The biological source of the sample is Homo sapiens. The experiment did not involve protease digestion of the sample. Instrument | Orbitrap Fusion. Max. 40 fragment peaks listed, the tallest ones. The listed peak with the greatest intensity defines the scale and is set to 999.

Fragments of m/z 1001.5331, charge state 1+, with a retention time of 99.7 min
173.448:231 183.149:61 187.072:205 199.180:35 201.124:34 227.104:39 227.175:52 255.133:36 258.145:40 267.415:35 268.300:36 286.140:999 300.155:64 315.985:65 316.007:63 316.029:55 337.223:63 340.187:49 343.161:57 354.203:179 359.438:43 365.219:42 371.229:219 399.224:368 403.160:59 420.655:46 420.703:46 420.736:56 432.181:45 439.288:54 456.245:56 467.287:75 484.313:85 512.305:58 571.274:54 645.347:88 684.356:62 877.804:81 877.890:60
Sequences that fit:
#1 GEVILGDIW - 0.95
Theoretical neutral mass: 1000.5229 Da
Error: +2.9 ppm
Matched intensity: 53%
Organism: Homo sapiens
Order not fixed by the main ion series: G1-E2, G6-D7, I8-W9
Identified fragments:
- b_3+, 286.14
- b_4+, 399.22
- a_4+, 371.23
- b_2+, 187.07
- a_5+, 484.31
- b_7+, 684.36
- b_5+, 512.31
- int IL, 227.18
- a_3+, 258.15
- int IL-CO, 199.18